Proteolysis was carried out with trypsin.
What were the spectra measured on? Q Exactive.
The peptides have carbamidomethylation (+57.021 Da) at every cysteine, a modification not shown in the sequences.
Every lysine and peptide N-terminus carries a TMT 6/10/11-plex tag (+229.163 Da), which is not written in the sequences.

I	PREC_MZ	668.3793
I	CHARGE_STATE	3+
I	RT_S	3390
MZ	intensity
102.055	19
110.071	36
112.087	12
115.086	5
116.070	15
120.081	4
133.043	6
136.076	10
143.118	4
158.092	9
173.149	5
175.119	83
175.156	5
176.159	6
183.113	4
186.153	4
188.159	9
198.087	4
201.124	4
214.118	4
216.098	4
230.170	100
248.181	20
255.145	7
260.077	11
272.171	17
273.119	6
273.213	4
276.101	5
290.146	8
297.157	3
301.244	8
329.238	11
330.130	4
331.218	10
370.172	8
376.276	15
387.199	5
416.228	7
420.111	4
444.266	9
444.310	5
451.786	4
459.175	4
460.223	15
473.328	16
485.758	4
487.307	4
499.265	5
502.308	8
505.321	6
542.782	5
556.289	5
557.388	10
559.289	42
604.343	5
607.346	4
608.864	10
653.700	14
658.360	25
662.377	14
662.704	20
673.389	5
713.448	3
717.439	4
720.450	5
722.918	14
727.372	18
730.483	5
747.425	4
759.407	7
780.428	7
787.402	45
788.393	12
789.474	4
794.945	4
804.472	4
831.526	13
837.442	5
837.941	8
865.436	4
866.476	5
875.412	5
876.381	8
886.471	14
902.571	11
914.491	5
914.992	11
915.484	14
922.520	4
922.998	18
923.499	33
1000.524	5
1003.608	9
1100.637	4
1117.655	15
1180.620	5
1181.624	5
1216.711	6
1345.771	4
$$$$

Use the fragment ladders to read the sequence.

The precursor has m/z 668.3793 and charge 3+, which gives a neutral mass of 2002.116 Da.

The y-ion series, read from the C-terminus, with a start of 19.018 (water plus a proton):
y1 175.119: +156.101 = R
y2 272.171: +97.052 = P
y4 730.483: +458.312 = a mass that would fit K(+229.16) + T
y5 831.526: +101.043 = T
y6 902.571: +71.045 = A
y7 1003.608: +101.037 = T
y8 1117.655: +114.047 = N
y9 1216.711: +99.056 = V
y10 1345.771: +129.060 = E
The gap from the last y ion to the whole peptide (MH+) is 657.35, which corresponds to an unread stretch

We read the b series from the N-terminus, starting from a proton (1.007):
b1 329.238: +328.231 = V with the terminal +229.16
b2 444.266: +115.028 = D
b3 559.289: +115.023 = D
b4 658.360: +99.071 = V
b5 787.402: +129.042 = E
b6 886.471: +99.069 = V
b7 1000.524: +114.053 = N

From these steps alone: VDDVEVNTAT[458.312]PR.

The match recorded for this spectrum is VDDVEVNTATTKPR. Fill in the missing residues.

The gap of 458.312 is TK(tmt), calculated 458.306.
Whole peptide: calculated 2002.110 Da, measured 2002.116.

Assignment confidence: near certain
Identified fragments: 230.170 (intact tag); 175.119 (y1); 787.402 (b5); 559.289 (b3); 658.360 (b4); 662.704 (precursor-NH3^3); 102.055 (Imm-E); 272.171 (y2); 1117.655 (y8); 886.471 (b6); 722.918 (y11^2); 662.377 (precursor-H2O^3); 831.526 (y5); 112.087 (Imm-R-NH3); 902.571 (y6); 914.992 (b13^2); 329.238 (b1); 608.864 (y9^2); 1003.608 (y7); 158.092 (y1-NH3); 444.266 (b2); 837.941 (y13^2); 502.308 (y7^2); 301.244 (a1); 759.407 (a5); 255.145 (y2-NH3); 780.428 (y12^2); 1216.711 (y9); 673.389 (y10^2); 1000.524 (b7); 730.483 (y4); 866.476 (b12^2); 330.130 (internal-DDV); 1345.771 (y10); 216.098 (internal-NT); 198.087 (internal-NT-H2O); 451.786 (y6^2); 1100.637 (y8-NH3); 214.118 (internal-VN); 713.448 (y4-NH3)